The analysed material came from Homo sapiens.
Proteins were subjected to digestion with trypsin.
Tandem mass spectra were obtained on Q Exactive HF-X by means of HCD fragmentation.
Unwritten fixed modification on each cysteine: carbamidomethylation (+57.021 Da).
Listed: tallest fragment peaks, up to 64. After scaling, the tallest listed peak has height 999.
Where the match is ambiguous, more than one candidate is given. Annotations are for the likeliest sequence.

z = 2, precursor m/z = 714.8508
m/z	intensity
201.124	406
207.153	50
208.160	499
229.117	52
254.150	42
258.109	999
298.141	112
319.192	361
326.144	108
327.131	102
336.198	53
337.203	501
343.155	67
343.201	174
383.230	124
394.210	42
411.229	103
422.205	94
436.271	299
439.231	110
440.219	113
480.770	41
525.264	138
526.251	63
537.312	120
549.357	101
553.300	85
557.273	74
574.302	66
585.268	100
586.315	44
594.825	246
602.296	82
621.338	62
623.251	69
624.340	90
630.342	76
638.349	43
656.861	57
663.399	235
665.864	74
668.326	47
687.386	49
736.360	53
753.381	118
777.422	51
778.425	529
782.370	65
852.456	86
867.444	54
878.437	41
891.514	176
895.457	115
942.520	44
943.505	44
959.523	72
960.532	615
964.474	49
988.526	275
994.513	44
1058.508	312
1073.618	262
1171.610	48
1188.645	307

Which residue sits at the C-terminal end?
Lysine, K.

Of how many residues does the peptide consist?
It has 13 residues.

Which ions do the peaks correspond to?
ion	m/z
DI-CO internal	201.124
y2	208.160
DI internal	229.117
b3	258.109
y3-H2O	319.192
y3	337.203
y4	436.271
b5-H3PO4	440.219
y9-H3PO4++	480.770
y10-H3PO4++	537.312
y5	549.357
b6-H3PO4	553.300
y11-H3PO4++	594.825
y12-H3PO4++	630.342
y6	663.399
precursor-H3PO4++	665.864
b7-H3PO4	668.326
y7	778.425
b8-H3PO4	782.370
y8	891.514
b9-H3PO4	895.457
y9-H3PO4	960.532
y9	1058.508
y10-H3PO4	1073.618
y11-H3PO4	1188.645

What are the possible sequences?
* AADIS[Phospho]LDNLVEGK[Label:2H(4)] | near certain